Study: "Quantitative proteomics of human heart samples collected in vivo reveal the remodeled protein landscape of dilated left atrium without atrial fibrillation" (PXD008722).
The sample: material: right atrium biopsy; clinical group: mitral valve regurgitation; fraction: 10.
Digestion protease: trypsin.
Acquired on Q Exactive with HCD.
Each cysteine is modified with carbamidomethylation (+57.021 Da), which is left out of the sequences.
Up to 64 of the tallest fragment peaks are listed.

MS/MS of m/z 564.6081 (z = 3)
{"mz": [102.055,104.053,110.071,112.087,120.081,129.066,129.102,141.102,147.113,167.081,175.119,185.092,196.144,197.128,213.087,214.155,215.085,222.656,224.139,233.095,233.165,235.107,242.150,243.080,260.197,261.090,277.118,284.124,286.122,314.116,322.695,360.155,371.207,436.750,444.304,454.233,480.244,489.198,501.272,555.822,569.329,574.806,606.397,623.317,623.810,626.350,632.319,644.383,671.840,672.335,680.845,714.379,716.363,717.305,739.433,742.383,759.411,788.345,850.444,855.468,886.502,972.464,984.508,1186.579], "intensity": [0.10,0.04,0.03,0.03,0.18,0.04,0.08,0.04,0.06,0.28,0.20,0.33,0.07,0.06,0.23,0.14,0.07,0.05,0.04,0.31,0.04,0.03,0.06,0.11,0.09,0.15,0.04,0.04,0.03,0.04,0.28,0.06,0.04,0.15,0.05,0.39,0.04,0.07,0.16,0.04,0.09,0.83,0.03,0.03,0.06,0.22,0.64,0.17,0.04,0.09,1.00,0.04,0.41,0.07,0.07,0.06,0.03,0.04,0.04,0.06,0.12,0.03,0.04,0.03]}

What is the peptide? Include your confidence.
  EMAPDFELDAELRR	confident

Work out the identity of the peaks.
175.12: y1, 444.30: y3, 222.66: y3++, 644.38: y5, 322.70: y5++, 759.41: y6, 436.75: y7++, 501.27: y8++, 574.81: y9++, 632.32: y10++, 680.85: y11++, 454.23: y11+++, 716.36: y12++, 261.09: b2, 742.38: y6-NH3, 371.21: y6-H2O++, 855.47: y7-NH3, 984.51: y8-NH3, 623.32: y10-H2O++, 623.81: y10-NH3++, 671.84: y11-H2O++, 672.34: y11-NH3++, 243.08: b2-H2O, 314.12: b3-H2O, 102.06: a1, 233.10: a2, 185.09: int(PD-CO), 213.09: int(PD), 277.12: int(FE), 284.12: int(APD), 360.16: int(PDF), 489.20: int(PDFE), 717.31: int(PDFELD), 104.05: imm(M), 112.09: imm(R-NH3), 120.08: imm(F)
Probably co-isolated: QIFIGPPDIK (2+), giving 147.11: y1, 242.15: b2, 260.20: y2, 569.33: y5, 626.35: y6, 739.43: y7, 886.50: y8